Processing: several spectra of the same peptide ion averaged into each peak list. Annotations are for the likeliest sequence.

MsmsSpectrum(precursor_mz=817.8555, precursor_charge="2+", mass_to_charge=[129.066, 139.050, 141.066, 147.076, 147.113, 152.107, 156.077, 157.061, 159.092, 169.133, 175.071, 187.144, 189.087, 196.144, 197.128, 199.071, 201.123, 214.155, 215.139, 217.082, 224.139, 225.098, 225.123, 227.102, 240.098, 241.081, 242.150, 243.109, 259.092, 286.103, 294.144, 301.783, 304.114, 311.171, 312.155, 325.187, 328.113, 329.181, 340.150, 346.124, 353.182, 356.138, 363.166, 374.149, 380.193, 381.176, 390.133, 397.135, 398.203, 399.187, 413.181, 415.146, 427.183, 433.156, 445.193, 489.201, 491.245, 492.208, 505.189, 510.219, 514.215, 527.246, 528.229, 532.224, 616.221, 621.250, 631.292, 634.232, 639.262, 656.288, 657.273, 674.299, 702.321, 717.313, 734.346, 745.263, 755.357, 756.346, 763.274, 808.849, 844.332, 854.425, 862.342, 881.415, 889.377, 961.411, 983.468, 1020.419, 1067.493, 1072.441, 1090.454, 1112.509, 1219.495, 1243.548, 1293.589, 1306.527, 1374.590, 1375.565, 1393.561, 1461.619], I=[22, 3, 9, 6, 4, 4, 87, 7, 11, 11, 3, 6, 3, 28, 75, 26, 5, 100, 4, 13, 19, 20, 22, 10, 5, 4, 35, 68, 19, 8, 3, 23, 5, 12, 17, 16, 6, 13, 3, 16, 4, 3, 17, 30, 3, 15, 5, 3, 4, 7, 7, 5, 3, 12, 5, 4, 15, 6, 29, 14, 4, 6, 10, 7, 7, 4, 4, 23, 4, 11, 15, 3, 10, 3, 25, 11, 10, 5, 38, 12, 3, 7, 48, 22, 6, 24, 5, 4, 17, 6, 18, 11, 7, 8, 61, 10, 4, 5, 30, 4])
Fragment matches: y1 156.077 | y2 243.109 | y3 374.149 | y4 505.189 | y5 634.232 | y6 763.274 | y7 862.342 | y8 961.411 | y9 1090.454 | y10 1219.495 | y11 1306.527 | y12 1393.561 | b2 242.150 | b3 329.181 | b6 674.299 | y2-H2O 225.098 | y3-H2O 356.138 | y5-H2O 616.221 | y6-H2O 745.263 | y7-H2O 844.332 | y9-H2O 1072.441 | b2-H2O 224.139 | b2-NH3 225.123 | b3-H2O 311.171 | b3-NH3 312.155 | b4-H2O 398.203 | b4-NH3 399.187 | b5-H2O 527.246 | b5-NH3 528.229 | b6-H2O 656.288 | b6-NH3 657.273 | b7-H2O 755.357 | b7-NH3 756.346 | b8-H2O 854.425 | b9-H2O 983.468 | b10-H2O 1112.509 | b11-H2O 1243.548 | b12-H2O 1374.590 | b12-NH3 1375.565 | b13-H2O 1461.619 | a2 214.155 | precursor-H2O++ 808.849 | int SS-CO 147.076 | int SS-H2O 157.061 | int SS 175.071 | int SE-CO 189.087 | int SE-H2O 199.071 | int LS 201.123 | int SE 217.082 | int EE-H2O 241.081 | int EE 259.092 | int SSE-H2O 286.103 | int SSE 304.114 | int SEE-H2O 328.113 | int SEE 346.124 | int EEM 390.133 | int SSEE 433.156 | int SEEV 445.193 | int VEEM 489.201
Rank 1: QLSSEEVVEEMMSH, 0.99
Matched intensity: 66%; Protein: Metal-binding protein ZinT (zinT, P76344); Organism: Escherichia coli

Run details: Sample from Escherichia coli. Precursors were fragmented using HCD.